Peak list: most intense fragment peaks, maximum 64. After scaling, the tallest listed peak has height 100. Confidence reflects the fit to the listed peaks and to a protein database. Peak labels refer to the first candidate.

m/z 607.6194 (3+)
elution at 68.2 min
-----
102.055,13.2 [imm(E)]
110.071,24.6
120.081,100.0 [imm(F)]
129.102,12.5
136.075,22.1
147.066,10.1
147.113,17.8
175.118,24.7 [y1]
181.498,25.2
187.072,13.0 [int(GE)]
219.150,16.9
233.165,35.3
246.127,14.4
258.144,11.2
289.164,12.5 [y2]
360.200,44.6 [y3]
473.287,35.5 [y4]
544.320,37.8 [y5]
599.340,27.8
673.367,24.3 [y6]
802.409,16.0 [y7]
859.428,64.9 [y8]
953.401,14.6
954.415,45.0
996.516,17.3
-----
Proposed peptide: GDGDGSGAVFVGEEAIANR
Match probability: 90%
Other candidates: n/a
Chemical formula: C75H117N23O30
Calculated monoisotopic mass: 1819.8337 Da
Explained intensity: 57%
Bond coverage: 8 of 18
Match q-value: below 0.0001
Organism: Toxoplasma gondii

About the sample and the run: Material from Toxoplasma gondii ME49 was analysed. Conditions of this sample: strain: ME49; extract: in-gel tryptic digest. Protease for the digest: trypsin. The instrument in this experiment was Orbitrap Eclipse.